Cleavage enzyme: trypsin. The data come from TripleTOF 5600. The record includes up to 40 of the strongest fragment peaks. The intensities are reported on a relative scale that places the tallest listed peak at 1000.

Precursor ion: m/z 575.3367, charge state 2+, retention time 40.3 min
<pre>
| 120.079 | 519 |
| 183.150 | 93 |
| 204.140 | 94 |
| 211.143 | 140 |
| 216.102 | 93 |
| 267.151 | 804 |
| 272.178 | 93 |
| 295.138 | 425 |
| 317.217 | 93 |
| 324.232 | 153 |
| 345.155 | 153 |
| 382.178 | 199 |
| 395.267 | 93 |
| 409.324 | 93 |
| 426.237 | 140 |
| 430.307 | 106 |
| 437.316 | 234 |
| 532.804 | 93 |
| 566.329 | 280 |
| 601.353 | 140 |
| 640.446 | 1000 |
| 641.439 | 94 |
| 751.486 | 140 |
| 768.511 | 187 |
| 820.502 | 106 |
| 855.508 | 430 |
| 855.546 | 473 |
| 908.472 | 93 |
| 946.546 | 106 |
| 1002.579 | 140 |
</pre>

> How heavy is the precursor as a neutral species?
Multiplying (m/z − 1.00728) by 2 gives a neutral mass of 1148.659 Da.

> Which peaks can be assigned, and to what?
640.45 [y6] | 267.15 [a2] | 120.08 [F immonium] | 855.55 [y8] | 295.14 [b2] | 566.33 [precursor-H2O^2+] | 437.32 [internal-PLLL] | 382.18 [b3] | 768.51 [y7] | 324.23 [internal-PLL] | 426.24 [internal-SQPL] | 751.49 [y7-NH3] | 1002.58 [y9] | 430.31 [y4] | 946.55 [b8] | 317.22 [y3]

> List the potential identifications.
1. FFSQPLLLGK | 99%

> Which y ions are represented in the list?
y3, y4, y6, y7, y8 and y9.